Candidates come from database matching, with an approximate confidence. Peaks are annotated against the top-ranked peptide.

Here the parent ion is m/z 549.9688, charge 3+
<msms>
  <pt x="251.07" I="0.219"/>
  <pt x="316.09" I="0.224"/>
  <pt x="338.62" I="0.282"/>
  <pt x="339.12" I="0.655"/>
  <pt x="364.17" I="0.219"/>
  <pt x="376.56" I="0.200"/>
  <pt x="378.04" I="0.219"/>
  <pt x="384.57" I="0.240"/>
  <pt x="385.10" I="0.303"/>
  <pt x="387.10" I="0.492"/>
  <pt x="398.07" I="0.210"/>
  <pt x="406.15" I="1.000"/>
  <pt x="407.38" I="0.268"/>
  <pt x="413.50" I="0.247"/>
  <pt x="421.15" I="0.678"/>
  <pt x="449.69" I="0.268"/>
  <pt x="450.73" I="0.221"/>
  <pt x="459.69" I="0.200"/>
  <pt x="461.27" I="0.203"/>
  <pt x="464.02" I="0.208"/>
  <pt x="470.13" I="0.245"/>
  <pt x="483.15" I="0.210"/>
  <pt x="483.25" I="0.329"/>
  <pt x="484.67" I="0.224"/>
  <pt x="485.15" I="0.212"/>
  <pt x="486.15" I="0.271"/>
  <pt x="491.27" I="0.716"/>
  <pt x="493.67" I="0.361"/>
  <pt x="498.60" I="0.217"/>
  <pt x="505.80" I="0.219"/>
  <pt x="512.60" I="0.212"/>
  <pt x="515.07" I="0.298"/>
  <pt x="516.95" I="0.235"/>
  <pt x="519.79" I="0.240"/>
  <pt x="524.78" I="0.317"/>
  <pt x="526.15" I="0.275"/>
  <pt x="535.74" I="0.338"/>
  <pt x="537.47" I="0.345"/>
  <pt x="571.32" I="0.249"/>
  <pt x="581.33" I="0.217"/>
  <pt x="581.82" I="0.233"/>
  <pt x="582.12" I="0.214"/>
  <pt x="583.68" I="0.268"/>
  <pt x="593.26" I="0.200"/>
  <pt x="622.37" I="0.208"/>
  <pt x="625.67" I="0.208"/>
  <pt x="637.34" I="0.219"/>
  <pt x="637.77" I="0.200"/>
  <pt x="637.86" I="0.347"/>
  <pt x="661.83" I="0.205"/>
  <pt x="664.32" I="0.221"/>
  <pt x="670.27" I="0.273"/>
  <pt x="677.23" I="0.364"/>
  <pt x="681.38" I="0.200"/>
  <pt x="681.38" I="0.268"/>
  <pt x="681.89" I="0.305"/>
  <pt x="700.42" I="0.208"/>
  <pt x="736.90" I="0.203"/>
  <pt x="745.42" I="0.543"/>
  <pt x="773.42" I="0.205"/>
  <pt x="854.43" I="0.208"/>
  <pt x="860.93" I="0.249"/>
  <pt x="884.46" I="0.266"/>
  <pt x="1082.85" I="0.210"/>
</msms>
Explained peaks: 571.32: y5, 524.78: y9++, 581.33: y10++, 637.86: y11++, 681.38: y12++, 745.42: y13++, 884.46: y8-NH3, 736.90: y13-NH3++, 637.34: b12-NH3++, 681.89: y12++ M+1
Candidates:
* SAQSILFMAKVNNPK, probability 0.90
Formula: C73H122N20O21S
Monoisotopic mass: 1646.8814 Da
Mass error: +1.9 ppm
Share of listed intensity explained: 16%
Backbone bonds with an ion: 6 of 14
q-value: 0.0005
From protein: Serine protease inhibitor A3K (Serpina3k, P07759)
Residues: 404-418
Taxon: Mus musculus
Measured neutral mass: 1646.885 Da

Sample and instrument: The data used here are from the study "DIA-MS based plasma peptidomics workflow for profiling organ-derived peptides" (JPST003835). Species: Mus musculus. Conditions of this sample: material: plasma; extract: endogenous peptide extract. These peptides were analyzed without prior protease digestion. MS used: timsTOF HT.